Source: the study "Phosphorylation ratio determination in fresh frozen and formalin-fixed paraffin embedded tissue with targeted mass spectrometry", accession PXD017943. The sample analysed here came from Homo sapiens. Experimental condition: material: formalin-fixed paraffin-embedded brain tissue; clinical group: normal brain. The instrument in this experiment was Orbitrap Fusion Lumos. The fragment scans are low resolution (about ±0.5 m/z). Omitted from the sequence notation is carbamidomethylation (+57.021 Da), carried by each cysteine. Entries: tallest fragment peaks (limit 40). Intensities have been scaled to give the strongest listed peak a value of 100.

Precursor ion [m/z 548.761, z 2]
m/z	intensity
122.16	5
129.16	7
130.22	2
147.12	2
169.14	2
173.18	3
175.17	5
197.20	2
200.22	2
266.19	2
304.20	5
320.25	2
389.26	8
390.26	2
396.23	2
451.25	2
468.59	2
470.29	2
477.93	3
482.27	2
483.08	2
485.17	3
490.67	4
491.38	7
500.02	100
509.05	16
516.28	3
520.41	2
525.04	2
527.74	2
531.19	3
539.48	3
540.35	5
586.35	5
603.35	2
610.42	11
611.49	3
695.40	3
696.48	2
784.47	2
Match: SSTLTS[Phospho]HKR - tentative; else GRLS[Phospho]GIEER - speculative; else S[Phospho]STLTSHKR - speculative
Fragment assignments, assuming the first:
122.16	5	?
129.16	7	?
130.22	2	?
147.12	2	a2
169.14	2	?
173.18	3	?
175.17	5	?
197.20	2	?
200.22	2	?
266.19	2	?
304.20	5	?
320.25	2	?
389.26	8	b4
390.26	2	b4 13C
396.23	2	?
451.25	2	?
468.59	2	?
470.29	2	?
477.93	3	?
482.27	2	?
483.08	2	?
485.17	3	?
490.67	4	?
491.38	7	?
500.02	100	prec-H3PO4++
509.05	16	?
516.28	3	?
520.41	2	?
525.04	2	?
527.74	2	?
531.19	3	?
539.48	3	?
540.35	5	?
586.35	5	?
603.35	2	?
610.42	11	y5-H3PO4
611.49	3	y5-H3PO4 13C
695.40	3	?
696.48	2	b7-H3PO4
784.47	2	?